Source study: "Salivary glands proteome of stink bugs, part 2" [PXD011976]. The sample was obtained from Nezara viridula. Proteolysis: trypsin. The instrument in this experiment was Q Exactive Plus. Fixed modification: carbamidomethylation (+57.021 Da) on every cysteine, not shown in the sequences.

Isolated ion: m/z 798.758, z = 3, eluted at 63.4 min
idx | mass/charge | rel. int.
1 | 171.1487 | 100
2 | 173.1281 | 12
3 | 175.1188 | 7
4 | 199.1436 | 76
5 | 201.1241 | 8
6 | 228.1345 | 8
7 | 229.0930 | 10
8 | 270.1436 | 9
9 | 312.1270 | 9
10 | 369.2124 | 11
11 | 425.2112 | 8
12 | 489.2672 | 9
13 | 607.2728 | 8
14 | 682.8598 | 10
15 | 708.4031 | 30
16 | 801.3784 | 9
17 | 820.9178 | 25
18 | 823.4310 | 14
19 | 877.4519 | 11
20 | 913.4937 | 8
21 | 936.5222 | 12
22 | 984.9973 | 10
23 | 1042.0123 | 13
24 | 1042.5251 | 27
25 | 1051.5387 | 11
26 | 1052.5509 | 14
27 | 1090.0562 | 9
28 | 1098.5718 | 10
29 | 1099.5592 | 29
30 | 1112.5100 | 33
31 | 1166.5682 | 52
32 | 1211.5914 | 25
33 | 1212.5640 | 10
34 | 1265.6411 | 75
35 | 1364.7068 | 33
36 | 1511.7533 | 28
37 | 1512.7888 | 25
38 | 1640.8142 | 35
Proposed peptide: VVINNTIEFVVDDIDYELKR 99%
Formula: C108H172N26O35
Backbone bonds with an ion: 13 of 19
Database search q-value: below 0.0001
Protein's organism: Nezara viridula
Neutral mass: 2393.252 Da
Fragment annotation: 175.12 y1, 708.40 y5, 823.43 y6, 936.52 y7, 1051.54 y8, 1166.57 y9, 1265.64 y10, 1364.71 y11, 682.86 y11^2, 1640.81 y13, 820.92 y13^2, 877.45 y14^2, 985.00 y16^2, 1042.01 y17^2, 1098.57 y18^2, 199.14 b2, 1090.06 y18-NH3^2, 171.15 a2, 228.13 internal IN, 229.09 internal NN, 489.27 internal IEFV, 1052.55 y8+i